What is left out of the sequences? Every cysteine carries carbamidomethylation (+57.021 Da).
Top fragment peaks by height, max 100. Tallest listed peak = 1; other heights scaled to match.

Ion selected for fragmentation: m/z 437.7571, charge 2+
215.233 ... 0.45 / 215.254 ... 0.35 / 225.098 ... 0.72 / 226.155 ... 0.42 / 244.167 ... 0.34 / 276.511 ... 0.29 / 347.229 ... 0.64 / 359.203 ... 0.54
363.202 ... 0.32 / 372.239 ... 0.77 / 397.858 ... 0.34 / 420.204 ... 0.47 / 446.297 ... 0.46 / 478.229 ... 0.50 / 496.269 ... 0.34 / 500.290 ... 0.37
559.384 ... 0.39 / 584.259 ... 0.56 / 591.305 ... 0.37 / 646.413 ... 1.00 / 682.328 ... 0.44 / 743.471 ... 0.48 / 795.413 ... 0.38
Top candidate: MPSLVK[+72.0211]K (prob. 75%); or MPSLVKK[+72.0211] (prob. 15%)
Protein match: Formin-binding protein 4 (FNBP4, Q8N3X1); Location: 943-949; Measured neutral mass: 873.500 Da
Peaks accounted for (top candidate): 347.229 y2; 446.297 y3; 559.384 y4; 646.413 y5; 743.471 y6; 372.239 y6++

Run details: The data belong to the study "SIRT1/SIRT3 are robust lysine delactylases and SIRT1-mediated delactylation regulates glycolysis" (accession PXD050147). The sample was sourced from Homo sapiens. Sample conditions: strain: HepG2; material: cells; health: hepatoblastoma; genotype: SIRT1 knockout; extract: lysine lactylation peptide enrichment (pan anti-Kla). Proteins were digested with trypsin. Acquisition: HCD on Q Exactive HF.